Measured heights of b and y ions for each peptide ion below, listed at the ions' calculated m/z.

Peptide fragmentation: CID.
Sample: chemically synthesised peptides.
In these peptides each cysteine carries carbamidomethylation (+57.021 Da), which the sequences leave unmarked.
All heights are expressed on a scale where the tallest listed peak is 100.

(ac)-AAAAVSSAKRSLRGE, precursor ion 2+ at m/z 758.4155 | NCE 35
256.129 72 b3
327.166 83 b4
361.183 7 y3
400.219 2 b9^2
423.251 4 y7^2
426.235 35 b5
458.770 5 y8^2
474.267 10 y4
502.286 10 y9^2
513.267 16 b6
521.786 2 b11^2
545.802 8 y10^2
561.299 44 y5
578.328 4 b12^2
595.336 6 y11^2
600.299 5 b7
630.855 10 y12^2
656.378 100 b13^2
666.373 11 y13^2
671.336 13 b8
684.889 63 b14^2
701.892 22 y14^2
717.400 8 y6
799.431 2 b9
845.495 6 y7
916.532 4 y8
955.532 22 b10
1003.564 6 y9
1042.564 6 b11
1090.596 11 y10
1155.648 13 b12
1189.665 4 y11
1260.702 2 y12

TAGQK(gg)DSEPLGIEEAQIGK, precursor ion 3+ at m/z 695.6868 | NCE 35
204.134 6 y2
230.114 3 b3
258.661 4 y5^2
300.659 4 b5^2
317.218 13 y3
323.182 6 y6^2
358.172 6 b4
387.703 6 y7^2
401.688 7 b7^2
444.245 9 y8^2
445.277 19 y4
466.209 12 b8^2
472.756 9 y9^2
514.736 16 b9^2
516.314 25 y5
529.298 5 y10^2
571.278 50 b10^2
577.824 100 y11^2
599.789 31 b11^2
600.310 33 b5
642.346 34 y12^2
645.357 42 y6
656.331 78 b12^2
715.337 24 b6
720.852 22 b13^2
743.375 19 y14^2
774.399 81 y7
785.373 22 b14^2
802.369 21 b7
820.892 23 b15^2
864.444 34 y15^2
884.921 46 b16^2
887.483 37 y8
928.473 15 y16^2
931.412 64 b8
941.463 65 b17^2
944.505 83 y9
956.984 78 y17^2
969.974 16 b18^2
992.503 5 y18^2
1028.464 4 b9
1057.589 8 y10
1141.548 10 b10
1154.642 12 y11
1198.570 9 b11
1283.684 3 y12
1311.654 3 b12

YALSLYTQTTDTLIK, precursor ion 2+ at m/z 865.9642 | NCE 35
260.197 3 y2
348.192 3 b3
373.281 3 y3
435.224 9 b4
474.329 8 y4
548.308 11 b5
589.356 12 y5
648.856 3 y11^2
690.403 16 y6
692.372 2 y12^2
711.371 13 b6
748.914 12 y13^2
784.432 2 y14^2
791.451 30 y7
812.419 5 b7
919.509 23 y8
940.477 9 b8
1020.557 71 y9
1041.525 6 b9
1142.573 3 b10
1183.620 100 y10
1257.600 9 b11
1296.705 20 y11
1358.647 4 b12
1383.737 23 y12
1471.731 4 b13
1496.821 2 y13
1567.858 3 y14
1584.816 9 b14

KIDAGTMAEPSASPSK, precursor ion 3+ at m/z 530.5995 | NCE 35
331.198 5 y3
337.179 95 y7^2
357.213 2 b3
359.184 2 b7^2
394.702 12 b8^2
401.701 4 y8^2
418.230 7 y4
428.250 5 b4
437.219 5 y9^2
459.223 79 b9^2
485.272 2 b5
489.267 5 y5
502.740 3 y10^2
507.750 6 b10^2
551.266 3 b11^2
576.299 7 y6
586.320 10 b6
630.300 8 b13^2
673.352 100 y7
674.806 28 y14^2
717.360 12 b7
722.343 3 b15^2
731.348 3 y15^2
788.397 13 b8
802.394 6 y8
873.431 3 y9
917.440 47 b9

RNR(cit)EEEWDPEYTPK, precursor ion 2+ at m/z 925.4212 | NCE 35
345.213 3 y3
508.277 5 y4
557.279 2 b4
686.322 3 b5
734.372 100 y6
803.842 2 b12^2
815.364 4 b6
849.399 2 y7
1001.444 3 b7
1035.478 4 y8
1116.470 65 b8
1164.521 2 y9
1293.563 4 y10
1342.566 4 b10
1422.606 7 y11
1505.629 2 b11
1606.677 6 b12

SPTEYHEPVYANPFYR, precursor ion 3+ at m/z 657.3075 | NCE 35
243.129 2 y3^2
286.140 2 b3
291.655 12 y4^2
338.182 6 y2
348.677 8 y5^2
358.156 2 b6^2
384.195 3 y6^2
415.182 6 b4
422.677 8 b7^2
465.727 8 y7^2
471.204 13 b8^2
485.251 13 y3
515.261 8 y8^2
520.738 26 b9^2
563.788 26 y9^2
578.246 8 b5
582.303 100 y4
602.269 34 b10^2
628.309 41 y10^2
637.788 26 b11^2
694.810 22 b12^2
696.346 42 y5
715.305 7 b6
743.336 6 b13^2
767.383 29 y6
778.370 13 y12^2
816.870 5 b14^2
842.891 8 y13^2
844.347 19 b7
893.415 15 y14^2
898.402 8 b15^2
930.447 30 y7
941.400 10 b8
1029.515 3 y8
1040.468 20 b9
1126.568 4 y9
1203.532 4 b10
1274.569 4 b11
1388.612 2 b12

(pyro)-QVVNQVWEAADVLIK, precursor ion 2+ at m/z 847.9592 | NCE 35
260.197 4 y2
310.176 14 b3
365.229 3 y7^2
373.281 24 y3
424.219 21 b4
472.349 9 y4
522.790 12 y9^2
552.278 38 b5
572.324 10 y10^2
587.376 36 y5
636.353 4 y11^2
651.346 83 b6
658.413 20 y6
693.375 28 y12^2
729.451 34 y7
742.909 21 y13^2
792.443 41 y14^2
837.425 18 b7
858.493 21 y8
966.468 11 b8
1037.505 13 b9
1044.572 100 y9
1108.542 15 b10
1143.641 25 y10
1223.569 2 b11
1322.638 18 b12
1385.742 1 y12
1435.722 16 b13
1484.811 2 y13
1548.806 22 b14

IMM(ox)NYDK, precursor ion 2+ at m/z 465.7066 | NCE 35
147.113 2 y1
245.132 17 b2
262.140 4 y2
343.644 1 y5^2
392.167 4 b3
409.165 15 y6^2
425.203 5 y3
506.210 1 b4
539.246 13 y4
669.273 3 b5
686.281 100 y5
784.300 7 b6
817.322 35 y6

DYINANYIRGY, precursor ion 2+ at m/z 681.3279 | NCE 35
239.103 19 y2
279.098 37 b2
392.182 24 b3
393.201 4 y6^2
395.204 95 y3
485.741 2 y8^2
506.225 14 b4
508.288 62 y4
542.283 47 y9^2
562.280 49 b9^2
577.262 35 b5
590.791 19 b10^2
623.814 9 y10^2
671.351 33 y5
691.305 4 b6
785.394 62 y6
854.368 28 b7
856.431 38 y7
967.452 39 b8
970.474 100 y8
1083.558 21 y9
1123.553 59 b9
1180.575 8 b10

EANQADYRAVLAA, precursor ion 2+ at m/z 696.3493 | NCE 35
274.176 5 y3
443.188 1 b4
510.231 3 b9^2
514.226 2 b5
559.765 15 b10^2
596.309 2 y11^2
600.383 4 y6
616.307 65 b11^2
629.253 7 b6
631.828 2 y12^2
651.826 100 b12^2
763.446 2 y7
792.316 1 b7
878.473 4 y8
948.417 2 b8
949.510 4 y9
1019.454 3 b9
1118.522 23 b10
1231.607 5 b11

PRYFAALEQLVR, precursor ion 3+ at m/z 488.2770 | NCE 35
175.119 15 y1
254.161 2 b2
258.169 5 y4^2
274.187 43 y2
282.650 2 b4^2
318.169 8 b5^2
322.690 12 y5^2
353.687 24 b6^2
379.232 38 y6^2
387.271 35 y3
410.229 70 b7^2
414.751 9 y7^2
417.224 1 b3
474.751 100 b8^2
515.330 75 y4
538.780 59 b9^2
564.293 3 b4
595.322 83 b10^2
635.330 15 b5
644.373 100 y5
706.367 62 b6
757.457 14 y6
819.451 22 b7
828.494 4 y7
948.494 4 b8
1076.552 1 b9

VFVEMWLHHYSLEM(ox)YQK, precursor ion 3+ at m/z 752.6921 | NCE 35
219.621 6 y3^2
247.144 10 b2
346.213 4 b3
438.235 3 y3
457.718 1 y7^2
475.255 4 b4
521.763 2 b8^2
539.250 3 y8^2
585.270 5 y4
590.292 3 b9^2
606.296 6 b5
607.779 8 y9^2
671.824 17 b10^2
676.309 12 y10^2
714.313 6 y5
715.340 17 b11^2
732.851 15 y11^2
771.882 2 b12^2
792.375 2 b6
825.890 19 y12^2
827.397 22 y6
836.403 5 b13^2
891.411 25 y13^2
905.459 4 b7
909.921 3 b14^2
914.429 10 y7
955.932 42 y14^2
991.452 3 b15^2
1005.466 100 y15^2
1042.518 4 b8
1055.482 9 b16^2
1077.492 6 y8
1079.000 6 y16^2
1179.577 2 b9
1214.551 2 y9
1351.610 2 y10

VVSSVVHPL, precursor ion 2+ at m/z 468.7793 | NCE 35
199.144 29 b2
229.155 15 y2
286.176 4 b3
354.706 17 b7^2
366.214 7 y3
369.711 4 y7^2
373.208 6 b4
403.232 15 b8^2
419.245 4 y8^2
564.350 4 y5
571.345 4 b6
651.382 6 y6
708.404 5 b7
738.414 100 y7
805.457 3 b8
837.483 2 y8

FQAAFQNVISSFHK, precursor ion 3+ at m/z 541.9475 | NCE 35
259.640 4 y4^2
276.134 13 b2
347.171 3 b3
359.698 1 y6^2
418.208 1 b4
431.240 2 y3
518.272 2 y4
530.283 10 y9^2
603.817 6 y10^2
605.304 6 y5
639.336 7 y11^2
674.854 100 y12^2
718.388 11 y6
739.365 4 b13^2
807.378 3 b7
906.447 1 b8